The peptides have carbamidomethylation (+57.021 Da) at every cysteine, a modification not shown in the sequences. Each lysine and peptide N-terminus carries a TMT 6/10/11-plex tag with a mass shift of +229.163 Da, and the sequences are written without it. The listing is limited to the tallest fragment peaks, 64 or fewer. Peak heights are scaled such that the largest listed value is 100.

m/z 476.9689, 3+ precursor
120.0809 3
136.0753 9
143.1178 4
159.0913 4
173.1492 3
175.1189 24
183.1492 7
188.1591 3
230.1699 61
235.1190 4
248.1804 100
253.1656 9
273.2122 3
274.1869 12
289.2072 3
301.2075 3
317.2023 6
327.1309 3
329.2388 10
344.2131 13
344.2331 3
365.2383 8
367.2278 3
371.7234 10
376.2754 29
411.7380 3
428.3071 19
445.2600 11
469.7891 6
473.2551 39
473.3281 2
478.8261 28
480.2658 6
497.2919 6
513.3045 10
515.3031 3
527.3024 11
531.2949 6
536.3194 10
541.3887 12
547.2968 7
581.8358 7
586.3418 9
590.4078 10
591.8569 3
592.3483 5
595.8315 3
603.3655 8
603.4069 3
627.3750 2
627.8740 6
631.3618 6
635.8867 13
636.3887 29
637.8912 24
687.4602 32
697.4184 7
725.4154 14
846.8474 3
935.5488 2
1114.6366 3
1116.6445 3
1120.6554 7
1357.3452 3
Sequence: NELRPLTK [high, 98%]
Formula: C58[13C]8H115N15[15N]2O17
Matched intensity: 37%
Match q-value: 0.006
From protein: Mannosyl-oligosaccharide 1,2-alpha-mannosidase IC (MAN1C1, Q9NR34)
Position in protein: 197-204
Labelled peaks: 376.2754 = y1 +K | 590.4078 = y3 +LT | 687.4602 = y4 +P | 344.2331 = y4++ | 478.8261 = y6++ +LR | 344.2131 = b1 +N | 473.2551 = b2 +E | 586.3418 = b3 +L | 371.7234 = b4++ +R | 725.4154 = b4-NH3 | 411.7380 = b5-NH3++ | 935.5488 = b6-NH3 | 445.2600 = a2 | 230.1699 = tag ion

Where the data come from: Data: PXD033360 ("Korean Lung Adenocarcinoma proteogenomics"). organism=Homo sapiens. Protease used: trypsin. Instrument: Q Exactive, HCD.